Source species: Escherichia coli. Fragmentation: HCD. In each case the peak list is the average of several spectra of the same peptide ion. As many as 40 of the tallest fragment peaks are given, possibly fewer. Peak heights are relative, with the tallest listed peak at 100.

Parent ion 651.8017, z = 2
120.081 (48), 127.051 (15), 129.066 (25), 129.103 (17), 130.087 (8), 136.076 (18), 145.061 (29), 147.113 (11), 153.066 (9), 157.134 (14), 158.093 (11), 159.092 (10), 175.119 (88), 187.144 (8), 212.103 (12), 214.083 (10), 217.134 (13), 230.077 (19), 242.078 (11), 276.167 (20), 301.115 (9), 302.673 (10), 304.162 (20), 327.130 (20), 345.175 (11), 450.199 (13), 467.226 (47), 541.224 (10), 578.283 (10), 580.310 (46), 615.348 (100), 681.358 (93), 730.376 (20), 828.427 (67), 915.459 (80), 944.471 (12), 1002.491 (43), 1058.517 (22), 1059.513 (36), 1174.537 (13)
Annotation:
120.08,immonium F
127.05,int GS-H2O
129.07,b2
136.08,immonium Y
145.06,int GS
158.09,y1-NH3
175.12,y1
230.08,int GN[Deamidated]G
301.12,b4
304.16,y2
450.20,y3-NH3
467.23,y3
580.31,y4
681.36,y5
828.43,y6
915.46,y7
1002.49,y8
1059.51,y9
1174.54,y10
Interpretation: AGN[Deamidated]GSSFTLYER
Probability: 99%
Also possible: none
Monoisotopic mass: 1301.5888 Da
Intensity explained: 67%
Backbone bonds with an ion: 10 of 11